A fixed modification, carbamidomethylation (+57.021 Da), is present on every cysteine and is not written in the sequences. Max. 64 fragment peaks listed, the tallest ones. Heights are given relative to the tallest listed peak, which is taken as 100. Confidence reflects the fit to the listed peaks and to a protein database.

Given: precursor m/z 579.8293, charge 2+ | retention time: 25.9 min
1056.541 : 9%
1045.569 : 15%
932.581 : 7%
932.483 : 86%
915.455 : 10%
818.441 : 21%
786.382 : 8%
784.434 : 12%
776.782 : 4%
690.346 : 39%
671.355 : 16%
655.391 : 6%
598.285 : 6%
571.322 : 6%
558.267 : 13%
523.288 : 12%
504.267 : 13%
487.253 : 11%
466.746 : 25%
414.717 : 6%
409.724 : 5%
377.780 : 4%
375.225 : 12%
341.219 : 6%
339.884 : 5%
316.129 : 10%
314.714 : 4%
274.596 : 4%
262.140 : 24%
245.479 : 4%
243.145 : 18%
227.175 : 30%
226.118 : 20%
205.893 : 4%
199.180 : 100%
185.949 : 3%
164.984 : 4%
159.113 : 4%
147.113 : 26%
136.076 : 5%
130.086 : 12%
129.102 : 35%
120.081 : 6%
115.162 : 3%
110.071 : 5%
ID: LINKWEIDK (99%)
Mods: none; Elemental formula: C54H87N13O15; Theoretical neutral mass: 1157.6445 Da; Error: -0.4 ppm; Explained intensity: 79%; Bond coverage: 8 of 8; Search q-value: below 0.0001; Precursor neutral mass: 1157.644 Da; Order not shown by the fragments: none
Annotated peaks: 147.11 [y1], 262.14 [y2], 375.23 [y3], 504.27 [y4], 690.35 [y5], 818.44 [y6], 409.72 [y6^2+], 932.48 [y7], 466.75 [y7^2+], 1045.57 [y8], 523.29 [y8^2+], 227.18 [b2], 341.22 [b3], 655.39 [b5], 784.43 [b6], 129.10 [y1-18], 130.09 [y1-17], 915.46 [y7-17], 199.18 [a2], 571.32 [precursor-17^2+], 243.15 [internal-NK], 316.13 [internal-WE], 558.27 [internal-NKWE]

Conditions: Taxon: Flavobacterium johnsoniae UW101. Experimental condition: strain: UW101; extract: SDS-PAGE gel bands, trypsin digest. enzyme=trypsin. Spectra from Orbitrap Fusion Lumos.